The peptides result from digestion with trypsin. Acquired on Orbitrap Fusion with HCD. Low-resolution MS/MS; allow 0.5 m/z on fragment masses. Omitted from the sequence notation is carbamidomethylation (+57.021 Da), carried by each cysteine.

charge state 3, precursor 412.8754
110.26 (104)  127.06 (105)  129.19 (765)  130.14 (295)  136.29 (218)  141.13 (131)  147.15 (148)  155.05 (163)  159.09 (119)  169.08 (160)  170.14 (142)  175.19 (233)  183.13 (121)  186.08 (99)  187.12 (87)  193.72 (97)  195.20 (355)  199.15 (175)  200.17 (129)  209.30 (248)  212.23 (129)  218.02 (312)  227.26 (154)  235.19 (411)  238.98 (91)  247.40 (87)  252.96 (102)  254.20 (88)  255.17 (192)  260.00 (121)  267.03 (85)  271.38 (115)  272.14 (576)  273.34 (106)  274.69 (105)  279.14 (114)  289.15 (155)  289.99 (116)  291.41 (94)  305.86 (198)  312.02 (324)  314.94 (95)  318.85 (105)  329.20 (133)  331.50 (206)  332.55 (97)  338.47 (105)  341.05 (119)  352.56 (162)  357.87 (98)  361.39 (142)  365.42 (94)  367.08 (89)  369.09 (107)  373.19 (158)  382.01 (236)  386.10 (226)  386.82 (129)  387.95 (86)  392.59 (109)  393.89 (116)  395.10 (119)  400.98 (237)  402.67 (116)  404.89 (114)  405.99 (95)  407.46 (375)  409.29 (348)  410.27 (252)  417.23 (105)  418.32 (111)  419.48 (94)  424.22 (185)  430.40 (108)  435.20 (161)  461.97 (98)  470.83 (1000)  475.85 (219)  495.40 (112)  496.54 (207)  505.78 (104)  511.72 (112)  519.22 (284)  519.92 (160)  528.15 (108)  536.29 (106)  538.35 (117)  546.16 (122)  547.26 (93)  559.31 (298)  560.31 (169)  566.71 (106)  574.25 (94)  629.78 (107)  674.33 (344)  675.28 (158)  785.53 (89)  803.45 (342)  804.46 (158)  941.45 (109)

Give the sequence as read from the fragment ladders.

Precursor m/z = 412.8754, charge = 3+, neutral mass = 1235.604 Da.

y-ion ladder, read starting at the C-terminus, from H2O plus a proton (19.018):
y1 175.19: +156.17 = R
y2 272.14: +96.95 = P
y3 373.19: +101.05 = T
y4 559.31: +186.12 = W
y5 674.33: +115.02 = D
y6 803.45: +129.12 = E
The gap from the last y ion to the whole peptide (MH+) is 433.16, which corresponds to residues not identified by this step

The steps fix [433.16]EDWTPR, where a mass stands for residues that they leave open.

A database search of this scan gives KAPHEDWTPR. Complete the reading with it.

KAPH weighs 433.244, for the gap of 433.16.
Total: 1235.605 Da calculated, 1235.604 Da from the precursor.

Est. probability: 99%
Peak assignments: y1 +R 175.19, y2 +P 272.14, y3 +T 373.19, y4 +W 559.31, y5 +D 674.33, y6 +E 803.45, y7++ +H 470.83, y8++ +P 519.22, b4++ 218.02, y2-NH3 255.17, b2-NH3 183.13, b4-NH3 417.23, imm W 159.09, y5 13C 675.28, y6 13C 804.46